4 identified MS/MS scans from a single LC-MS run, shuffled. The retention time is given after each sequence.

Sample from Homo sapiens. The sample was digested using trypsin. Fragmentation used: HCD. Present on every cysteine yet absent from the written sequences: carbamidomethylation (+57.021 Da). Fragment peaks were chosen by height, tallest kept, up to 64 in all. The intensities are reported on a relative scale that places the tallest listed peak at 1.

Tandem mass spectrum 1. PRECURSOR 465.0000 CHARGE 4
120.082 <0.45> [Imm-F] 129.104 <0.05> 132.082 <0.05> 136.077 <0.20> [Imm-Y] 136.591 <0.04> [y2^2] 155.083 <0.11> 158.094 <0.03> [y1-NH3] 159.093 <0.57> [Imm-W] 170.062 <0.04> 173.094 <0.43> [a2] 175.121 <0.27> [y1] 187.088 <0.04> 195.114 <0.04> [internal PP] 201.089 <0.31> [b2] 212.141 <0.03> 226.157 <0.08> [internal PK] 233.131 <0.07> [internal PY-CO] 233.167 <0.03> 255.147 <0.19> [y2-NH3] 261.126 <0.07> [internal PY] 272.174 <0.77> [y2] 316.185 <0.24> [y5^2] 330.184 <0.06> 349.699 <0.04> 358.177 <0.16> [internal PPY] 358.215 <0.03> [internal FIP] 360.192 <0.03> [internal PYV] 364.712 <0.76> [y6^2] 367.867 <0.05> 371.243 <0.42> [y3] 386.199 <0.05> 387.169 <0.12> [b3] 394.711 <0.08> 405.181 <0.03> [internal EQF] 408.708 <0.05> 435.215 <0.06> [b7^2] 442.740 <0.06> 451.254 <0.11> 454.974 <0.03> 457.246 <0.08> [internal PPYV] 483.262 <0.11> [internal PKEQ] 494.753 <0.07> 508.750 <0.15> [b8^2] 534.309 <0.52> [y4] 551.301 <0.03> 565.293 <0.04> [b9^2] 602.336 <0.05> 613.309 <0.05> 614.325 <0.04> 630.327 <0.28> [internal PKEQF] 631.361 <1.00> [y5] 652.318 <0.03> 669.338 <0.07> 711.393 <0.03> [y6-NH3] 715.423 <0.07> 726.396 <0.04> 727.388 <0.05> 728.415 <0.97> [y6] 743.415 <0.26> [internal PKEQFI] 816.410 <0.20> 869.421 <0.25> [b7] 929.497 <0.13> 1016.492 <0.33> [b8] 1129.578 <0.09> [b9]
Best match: AEWPKEQFIPPYVPR
Estimated probability: 99%
Competing matches: -
RT (min): 48.3

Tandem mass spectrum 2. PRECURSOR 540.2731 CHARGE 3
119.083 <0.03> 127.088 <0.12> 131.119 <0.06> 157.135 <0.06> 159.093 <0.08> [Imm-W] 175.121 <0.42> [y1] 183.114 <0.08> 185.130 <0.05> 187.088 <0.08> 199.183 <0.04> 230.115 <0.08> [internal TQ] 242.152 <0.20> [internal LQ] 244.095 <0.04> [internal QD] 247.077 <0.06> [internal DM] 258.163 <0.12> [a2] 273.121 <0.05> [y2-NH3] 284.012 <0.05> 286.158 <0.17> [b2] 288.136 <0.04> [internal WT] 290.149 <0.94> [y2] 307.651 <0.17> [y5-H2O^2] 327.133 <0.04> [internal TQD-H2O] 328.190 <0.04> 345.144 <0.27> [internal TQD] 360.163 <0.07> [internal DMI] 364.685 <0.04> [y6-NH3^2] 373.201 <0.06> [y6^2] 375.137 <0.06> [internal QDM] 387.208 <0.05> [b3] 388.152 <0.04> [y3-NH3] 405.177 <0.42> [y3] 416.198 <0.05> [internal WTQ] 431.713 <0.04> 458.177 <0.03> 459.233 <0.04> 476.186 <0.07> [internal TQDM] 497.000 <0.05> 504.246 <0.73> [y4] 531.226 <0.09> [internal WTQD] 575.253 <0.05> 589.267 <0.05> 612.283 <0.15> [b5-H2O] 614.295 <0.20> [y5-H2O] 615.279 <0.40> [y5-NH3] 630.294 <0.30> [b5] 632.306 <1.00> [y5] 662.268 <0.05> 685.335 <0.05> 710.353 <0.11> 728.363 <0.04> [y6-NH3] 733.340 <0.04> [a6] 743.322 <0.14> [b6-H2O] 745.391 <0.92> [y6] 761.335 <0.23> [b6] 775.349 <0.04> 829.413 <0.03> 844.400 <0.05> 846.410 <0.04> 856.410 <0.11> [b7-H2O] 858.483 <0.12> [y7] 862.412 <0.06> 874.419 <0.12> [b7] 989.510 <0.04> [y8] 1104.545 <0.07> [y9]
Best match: VWTQDMILQVDDR
Estimated probability: 99%
Competing matches: -
RT (min): 50.2

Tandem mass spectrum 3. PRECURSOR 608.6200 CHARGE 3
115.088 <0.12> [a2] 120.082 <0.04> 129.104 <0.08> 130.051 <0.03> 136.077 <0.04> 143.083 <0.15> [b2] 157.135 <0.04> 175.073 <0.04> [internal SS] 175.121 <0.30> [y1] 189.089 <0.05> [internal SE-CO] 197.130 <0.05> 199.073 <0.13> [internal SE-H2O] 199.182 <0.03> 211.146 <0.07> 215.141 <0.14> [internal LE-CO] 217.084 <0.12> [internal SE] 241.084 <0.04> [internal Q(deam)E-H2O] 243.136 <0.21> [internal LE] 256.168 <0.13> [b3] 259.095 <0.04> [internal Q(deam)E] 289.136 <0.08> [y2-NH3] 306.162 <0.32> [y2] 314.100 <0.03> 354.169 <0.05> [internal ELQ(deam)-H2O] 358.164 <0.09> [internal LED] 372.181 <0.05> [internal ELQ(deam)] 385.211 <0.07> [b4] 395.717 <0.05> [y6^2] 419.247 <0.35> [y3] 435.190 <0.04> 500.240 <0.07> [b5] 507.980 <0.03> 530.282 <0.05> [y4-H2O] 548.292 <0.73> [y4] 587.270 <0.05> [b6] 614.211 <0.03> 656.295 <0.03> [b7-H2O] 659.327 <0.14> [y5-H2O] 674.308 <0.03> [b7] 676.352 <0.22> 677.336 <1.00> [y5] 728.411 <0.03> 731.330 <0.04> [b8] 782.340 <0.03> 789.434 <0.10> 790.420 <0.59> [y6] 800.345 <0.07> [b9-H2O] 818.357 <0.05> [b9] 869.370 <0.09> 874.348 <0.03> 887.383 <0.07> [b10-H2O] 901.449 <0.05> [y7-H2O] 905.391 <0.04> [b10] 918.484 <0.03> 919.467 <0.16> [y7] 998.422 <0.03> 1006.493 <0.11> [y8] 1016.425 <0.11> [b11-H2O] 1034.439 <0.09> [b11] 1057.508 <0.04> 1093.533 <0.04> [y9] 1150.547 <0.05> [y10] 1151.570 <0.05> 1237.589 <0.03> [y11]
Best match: AALEDSSGSSELQ(deam)EIMR
Estimated probability: 99%
Competing matches: -
RT (min): 48.1

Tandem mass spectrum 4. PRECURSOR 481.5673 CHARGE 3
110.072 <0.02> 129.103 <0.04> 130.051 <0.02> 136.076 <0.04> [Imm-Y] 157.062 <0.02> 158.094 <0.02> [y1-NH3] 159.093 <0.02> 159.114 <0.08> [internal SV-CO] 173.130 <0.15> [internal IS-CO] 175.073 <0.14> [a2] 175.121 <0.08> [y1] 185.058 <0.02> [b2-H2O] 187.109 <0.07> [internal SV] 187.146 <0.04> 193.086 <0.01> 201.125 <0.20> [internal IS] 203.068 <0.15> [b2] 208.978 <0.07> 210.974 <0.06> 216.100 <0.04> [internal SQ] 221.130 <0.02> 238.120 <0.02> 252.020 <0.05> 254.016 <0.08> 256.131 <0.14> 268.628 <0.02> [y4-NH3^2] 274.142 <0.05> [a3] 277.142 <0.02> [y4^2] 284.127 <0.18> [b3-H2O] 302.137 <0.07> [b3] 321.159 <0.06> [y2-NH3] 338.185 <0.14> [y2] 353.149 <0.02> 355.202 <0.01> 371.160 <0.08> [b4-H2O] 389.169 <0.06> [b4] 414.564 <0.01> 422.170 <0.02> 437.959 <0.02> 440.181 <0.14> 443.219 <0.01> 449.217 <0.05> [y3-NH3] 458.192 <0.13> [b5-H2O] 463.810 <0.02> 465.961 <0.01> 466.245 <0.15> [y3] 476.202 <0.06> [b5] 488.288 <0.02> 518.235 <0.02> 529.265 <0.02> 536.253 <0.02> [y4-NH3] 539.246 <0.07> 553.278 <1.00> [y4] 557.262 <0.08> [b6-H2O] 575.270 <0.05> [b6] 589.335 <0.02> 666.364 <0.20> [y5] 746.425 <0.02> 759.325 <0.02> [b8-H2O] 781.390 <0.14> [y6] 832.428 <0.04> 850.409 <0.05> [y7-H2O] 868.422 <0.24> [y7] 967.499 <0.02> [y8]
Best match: DSVSSVSDISQYR
Estimated probability: 99%
Competing matches: -
RT (min): 36.2